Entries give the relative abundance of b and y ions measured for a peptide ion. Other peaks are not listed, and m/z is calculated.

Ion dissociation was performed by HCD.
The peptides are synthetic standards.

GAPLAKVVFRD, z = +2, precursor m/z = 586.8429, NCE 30
mz[129.066]=0.020 "b2"
mz[134.045]=0.020 "y1"
mz[226.119]=0.070 "b3"
mz[290.146]=0.020 "y2"
mz[339.203]=0.050 "b4"
mz[417.745]=0.030 "y7++"
mz[437.214]=0.030 "y3"
mz[474.287]=0.020 "y8++"
mz[520.324]=0.050 "b10++"
mz[522.814]=1.000 "y9++"
mz[536.283]=0.090 "y4"
mz[558.332]=0.030 "y10++"
mz[635.351]=0.170 "y5"
mz[637.403]=0.030 "b7"
mz[763.446]=0.180 "y6"
mz[834.483]=0.200 "y7"
mz[947.567]=0.050 "y8"
mz[1044.620]=0.040 "y9"

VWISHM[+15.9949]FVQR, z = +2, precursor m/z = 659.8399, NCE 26
mz[175.119]=0.160 "y1"
mz[286.155]=1.000 "b2"
mz[303.178]=0.100 "y2"
mz[399.239]=0.140 "b3"
mz[417.208]=0.120 "y6++"
mz[460.724]=0.280 "y7++"
mz[517.266]=0.620 "y8++"
mz[549.314]=0.140 "y4"
mz[610.306]=0.410 "y9++"
mz[623.330]=0.110 "b5"
mz[696.350]=0.230 "y5"
mz[770.365]=0.030 "b6"
mz[833.409]=0.280 "y6"
mz[917.434]=0.030 "b7"
mz[920.441]=0.760 "y7"
mz[1016.502]=0.050 "b8"
mz[1033.525]=0.520 "y8"

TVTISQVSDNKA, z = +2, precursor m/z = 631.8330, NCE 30
mz[201.123]=0.790 "b2"
mz[218.150]=0.080 "y2"
mz[302.171]=0.540 "b3"
mz[332.193]=0.150 "y3"
mz[415.255]=0.030 "b4"
mz[447.220]=0.080 "y4"
mz[481.251]=0.030 "y9++"
mz[502.287]=0.020 "b5"
mz[531.775]=0.080 "y10++"
mz[534.252]=0.350 "y5"
mz[633.320]=0.210 "y6"
mz[729.414]=0.030 "b7"
mz[761.379]=0.140 "y7"
mz[848.411]=1.000 "y8"
mz[961.495]=0.330 "y9"
mz[1045.516]=0.100 "b10"
mz[1062.543]=1.000 "y10"

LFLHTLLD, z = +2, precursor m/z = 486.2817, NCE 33
mz[134.045]=0.860 "y1"
mz[247.129]=0.530 "y2"
mz[261.160]=0.150 "b2"
mz[306.679]=0.100 "b5++"
mz[374.244]=0.070 "b3"
mz[511.303]=0.260 "b4"
mz[598.320]=0.150 "y5"
mz[612.350]=1.000 "b5"
mz[711.404]=0.130 "y6"
mz[725.434]=1.000 "b6"
mz[838.519]=0.070 "b7"
mz[858.472]=0.110 "y7"

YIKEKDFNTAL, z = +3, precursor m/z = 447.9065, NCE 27
mz[132.102]=1.000 "y1"
mz[203.139]=0.080 "y2"
mz[277.155]=0.320 "b2"
mz[389.211]=0.060 "b6++"
mz[405.250]=0.010 "b3"
mz[418.230]=0.010 "y4"
mz[462.745]=0.030 "b7++"
mz[519.766]=0.120 "b8++"
mz[533.282]=0.030 "y9++"
mz[534.292]=0.060 "b4"
mz[570.290]=0.300 "b9++"
mz[605.809]=0.150 "b10++"
mz[662.387]=0.010 "b5"
mz[777.414]=0.030 "b6"
mz[924.483]=0.030 "b7"
mz[1038.526]=0.030 "b8"

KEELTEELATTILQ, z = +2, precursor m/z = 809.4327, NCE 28
mz[147.076]=0.720 "y1"
mz[260.160]=1.000 "y2"
mz[373.245]=0.050 "y3"
mz[474.292]=0.050 "y4"
mz[486.748]=0.070 "b8++"
mz[500.271]=0.050 "b4"
mz[522.266]=0.140 "b9++"
mz[572.790]=0.040 "b10++"
mz[575.340]=0.050 "y5"
mz[601.319]=0.060 "b5"
mz[623.314]=0.060 "b11++"
mz[646.377]=0.040 "y6"
mz[679.856]=0.060 "b12++"
mz[730.362]=0.050 "b6"
mz[736.398]=0.030 "b13++"
mz[759.461]=0.020 "y7"
mz[859.404]=0.090 "b7"
mz[972.488]=0.150 "b8"
mz[1043.526]=0.170 "b9"
mz[1144.573]=0.090 "b10"
mz[1245.621]=0.140 "b11"
mz[1358.705]=0.150 "b12"
mz[1471.789]=0.070 "b13"

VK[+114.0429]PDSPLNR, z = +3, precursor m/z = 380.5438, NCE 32
mz[175.119]=0.370 "y1"
mz[250.153]=0.370 "y4++"
mz[289.162]=0.560 "y2"
mz[342.214]=0.260 "b2"
mz[399.709]=0.040 "y7++"
mz[402.246]=1.000 "y3"
mz[499.299]=0.980 "y4"
mz[554.293]=0.070 "b4"
mz[586.331]=0.350 "y5"
mz[641.325]=0.100 "b5"
mz[701.358]=0.190 "y6"
mz[798.410]=0.100 "y7"

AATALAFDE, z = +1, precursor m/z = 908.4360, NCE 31
mz[143.081]=0.068 "b2"
mz[148.060]=0.054 "y1"
mz[244.129]=0.446 "b3"
mz[263.087]=0.284 "y2"
mz[315.166]=1.000 "b4"
mz[410.156]=0.216 "y3"
mz[428.250]=1.000 "b5"
mz[481.193]=0.095 "y4"
mz[499.287]=0.514 "b6"
mz[594.277]=0.081 "y5"
mz[646.356]=0.068 "b7"

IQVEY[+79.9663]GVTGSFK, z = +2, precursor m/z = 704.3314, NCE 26
mz[147.113]=0.040 "y1"
mz[242.150]=0.810 "b2"
mz[294.181]=0.030 "y2"
mz[341.218]=0.160 "b3"
mz[381.213]=0.020 "y3"
mz[438.235]=0.090 "y4"
mz[470.261]=0.040 "b4"
mz[534.226]=0.050 "y9++"
mz[539.282]=0.120 "y5"
mz[583.760]=0.190 "y10++"
mz[638.351]=0.020 "y6"
mz[647.789]=0.130 "y11++"
mz[695.372]=0.150 "y7"
mz[713.291]=0.030 "b5"
mz[770.312]=0.010 "b6"
mz[869.380]=0.020 "b7"
mz[938.402]=0.190 "y8"
mz[970.428]=0.010 "b8"
mz[1067.444]=0.310 "y9"
mz[1166.513]=1.000 "y10"